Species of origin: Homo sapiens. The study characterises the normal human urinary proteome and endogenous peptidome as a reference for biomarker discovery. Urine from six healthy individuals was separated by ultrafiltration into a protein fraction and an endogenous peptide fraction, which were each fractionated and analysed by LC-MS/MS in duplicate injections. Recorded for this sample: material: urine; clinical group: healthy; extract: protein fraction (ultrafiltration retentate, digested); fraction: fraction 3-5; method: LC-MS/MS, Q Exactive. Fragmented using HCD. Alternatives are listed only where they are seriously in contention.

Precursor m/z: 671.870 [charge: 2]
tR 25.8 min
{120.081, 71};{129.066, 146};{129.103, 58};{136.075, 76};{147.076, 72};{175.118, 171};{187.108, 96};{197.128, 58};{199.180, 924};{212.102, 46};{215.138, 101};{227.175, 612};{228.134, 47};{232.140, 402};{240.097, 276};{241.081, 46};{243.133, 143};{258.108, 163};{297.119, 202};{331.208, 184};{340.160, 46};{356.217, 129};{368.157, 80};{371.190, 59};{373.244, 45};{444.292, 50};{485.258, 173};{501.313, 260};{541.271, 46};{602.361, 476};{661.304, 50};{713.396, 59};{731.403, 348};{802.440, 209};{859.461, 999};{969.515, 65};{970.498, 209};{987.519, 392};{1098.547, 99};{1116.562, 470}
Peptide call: LLEQGAETGLVGR (confident, 99%)
Matched intensity: 87%
Cleavages seen: 11 of 12
Protein match: Protocadherin gamma-C3 (PCDHGC3, Q9UN70)
Species: Homo sapiens
Precursor neutral mass: 1341.725 Da
Order not shown by the fragments: none
Ion assignments:
- y1 +R, 175.118
- y2 +G, 232.140
- y3 +V, 331.208
- y4 +L, 444.292
- y5 +G, 501.313
- y6 +T, 602.361
- y7 +E, 731.403
- y8 +A, 802.440
- y9 +G, 859.461
- y10 +Q, 987.519
- y11 +E, 1116.562
- b2 +LL, 227.175
- b3 +E, 356.217
- y7-H2O, 713.396
- y10-H2O, 969.515
- y10-NH3, 970.498
- y10-H2O^2, 485.258
- y11-H2O, 1098.547
- a2, 199.180
- int. GA, 129.066
- int. LE-CO, 215.138
- int. EQ-H2O, 240.097
- int. LE, 243.133
- int. EQ, 258.108
- int. LEQ, 371.190